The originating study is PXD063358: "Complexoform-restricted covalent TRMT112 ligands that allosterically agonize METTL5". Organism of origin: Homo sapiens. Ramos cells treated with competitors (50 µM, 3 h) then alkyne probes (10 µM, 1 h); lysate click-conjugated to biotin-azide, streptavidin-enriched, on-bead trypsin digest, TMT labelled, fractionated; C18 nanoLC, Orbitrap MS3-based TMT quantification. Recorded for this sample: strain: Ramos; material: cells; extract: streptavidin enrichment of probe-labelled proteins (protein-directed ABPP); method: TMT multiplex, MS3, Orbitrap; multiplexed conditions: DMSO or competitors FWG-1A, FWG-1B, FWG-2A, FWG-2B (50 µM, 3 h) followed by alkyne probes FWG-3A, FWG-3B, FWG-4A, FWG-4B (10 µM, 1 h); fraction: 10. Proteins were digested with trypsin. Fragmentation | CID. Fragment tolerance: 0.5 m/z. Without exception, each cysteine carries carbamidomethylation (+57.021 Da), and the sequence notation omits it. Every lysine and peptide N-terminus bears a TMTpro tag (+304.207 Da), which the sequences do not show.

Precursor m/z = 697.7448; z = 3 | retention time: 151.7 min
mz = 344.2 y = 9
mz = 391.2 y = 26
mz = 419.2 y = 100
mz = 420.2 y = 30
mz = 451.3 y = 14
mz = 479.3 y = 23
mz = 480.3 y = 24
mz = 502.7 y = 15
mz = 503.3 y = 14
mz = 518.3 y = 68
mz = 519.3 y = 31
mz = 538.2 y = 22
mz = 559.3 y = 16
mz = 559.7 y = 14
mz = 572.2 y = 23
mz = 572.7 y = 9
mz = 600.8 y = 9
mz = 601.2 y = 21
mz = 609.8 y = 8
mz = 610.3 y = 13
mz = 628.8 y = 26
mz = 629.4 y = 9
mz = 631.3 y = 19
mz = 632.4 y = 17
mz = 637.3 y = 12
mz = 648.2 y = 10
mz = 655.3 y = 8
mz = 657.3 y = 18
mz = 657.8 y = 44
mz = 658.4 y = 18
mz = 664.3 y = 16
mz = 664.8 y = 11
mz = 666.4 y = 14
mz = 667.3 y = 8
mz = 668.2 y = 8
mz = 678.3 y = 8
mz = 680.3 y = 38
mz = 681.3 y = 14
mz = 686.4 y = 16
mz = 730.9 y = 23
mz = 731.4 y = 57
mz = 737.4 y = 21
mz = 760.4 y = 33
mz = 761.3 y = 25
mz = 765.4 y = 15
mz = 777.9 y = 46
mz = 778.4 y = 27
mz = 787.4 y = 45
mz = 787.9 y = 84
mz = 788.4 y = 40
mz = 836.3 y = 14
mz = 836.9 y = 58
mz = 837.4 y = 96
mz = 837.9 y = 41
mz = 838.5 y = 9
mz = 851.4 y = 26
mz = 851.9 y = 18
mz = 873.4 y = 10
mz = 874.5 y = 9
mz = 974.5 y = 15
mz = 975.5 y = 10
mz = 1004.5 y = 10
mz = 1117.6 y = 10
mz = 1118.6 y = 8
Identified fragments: 419.2 = y3; 518.3 = y4; 631.3 = y5; 760.4 = y6; 974.5 = y8; 629.4 = y11++; 678.3 = y12++; 737.4 = b4; 1004.5 = b7; 1117.6 = b8; 559.3 = b8++; 609.8 = b9++; 730.9 = b11++; 787.9 = b12++; 836.9 = b13++; 600.8 = y10++ or b9-H2O++; 666.4 = b3 or b10++; 873.4 = y7 or b6-H2O; 420.2 = y3 M+1; 975.5 = y8 M+1; 1118.6 = b8 M+1
Shortlist:
* LTM(ox)APGLITLEIVPFR	very high
Formula: C91[13C]7H164N20[15N]2O25S
Error: -0.4 ppm
Bonds covered: 9 of 15
From protein: Bifunctional 3'-phosphoadenosine 5'-phosphosulfate synthase 1 (PAPSS1, O43252)
Residues: 546-561
Protein's organism: Homo sapiens
Observed mass: 2090.213 Da
Residues the ladder does not order: L1-A4, G6-L7, P14-R16